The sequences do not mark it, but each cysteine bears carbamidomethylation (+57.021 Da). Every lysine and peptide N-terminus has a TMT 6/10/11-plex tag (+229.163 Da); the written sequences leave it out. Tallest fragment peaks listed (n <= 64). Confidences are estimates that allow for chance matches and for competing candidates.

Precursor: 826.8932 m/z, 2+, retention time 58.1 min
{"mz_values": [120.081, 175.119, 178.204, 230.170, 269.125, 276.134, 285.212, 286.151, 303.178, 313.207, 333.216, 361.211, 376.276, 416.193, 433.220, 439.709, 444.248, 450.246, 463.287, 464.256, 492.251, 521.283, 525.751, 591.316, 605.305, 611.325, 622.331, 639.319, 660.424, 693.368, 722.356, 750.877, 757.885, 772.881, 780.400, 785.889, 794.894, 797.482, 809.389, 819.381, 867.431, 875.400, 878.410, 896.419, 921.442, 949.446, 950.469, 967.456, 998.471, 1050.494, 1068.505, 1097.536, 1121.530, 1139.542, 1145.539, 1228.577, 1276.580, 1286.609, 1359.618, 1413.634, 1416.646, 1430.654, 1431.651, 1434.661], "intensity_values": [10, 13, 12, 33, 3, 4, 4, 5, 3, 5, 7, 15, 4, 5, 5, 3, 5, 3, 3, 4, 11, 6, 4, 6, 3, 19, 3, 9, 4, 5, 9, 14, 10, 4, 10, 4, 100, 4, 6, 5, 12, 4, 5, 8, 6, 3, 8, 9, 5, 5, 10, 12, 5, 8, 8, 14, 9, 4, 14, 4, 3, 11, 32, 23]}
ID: MMFM[Oxidation]SSATAFQR (about even) or MM[Oxidation]FMSSATAFQR (less likely) or M[Oxidation]MFMSSATAFQR (less likely)
Positional isomers that this scan does not fully resolve.
Organism: Mus musculus
Precursor neutral mass: 1651.772 Da
Peaks accounted for for the leading candidate: 120.081 -> immonium F, 175.119 -> y1, 230.170 -> cleaved tag, 286.151 -> y2-NH3, 303.178 -> y2, 333.216 -> a1, 361.211 -> b1, 433.220 -> y3-NH3, 450.246 -> y3, 464.256 -> a2, 492.251 -> b2, 521.283 -> y4, 605.305 -> y5-NH3, 611.325 -> a3, 622.331 -> y5, 639.319 -> b3, 693.368 -> y6, 722.356 -> b4-CH4SO, 780.400 -> y7, 794.894 -> prec-CH4SO 2+, 809.389 -> b5-CH4SO, 867.431 -> y8, 896.419 -> b6-CH4SO, 950.469 -> y9-CH4SO, 967.456 -> b7-CH4SO, 1068.505 -> b8-CH4SO, 1097.536 -> y10-CH4SO, 1139.542 -> b9-CH4SO, 1228.577 -> y11-CH4SO, 1286.609 -> b10-CH4SO

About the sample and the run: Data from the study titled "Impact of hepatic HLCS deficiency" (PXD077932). The sample comes from Mus musculus. Sample details: run type: fraction series; material: liver; genotype: Hlcs floxed; time: 24 h fasted; tmt mix: eGFP-injected control and iCre-injected Hlcs liver knockout; fraction: 11. The peptides come from proteins digested with trypsin. Instrument: Orbitrap Fusion Lumos (fragmentation by HCD).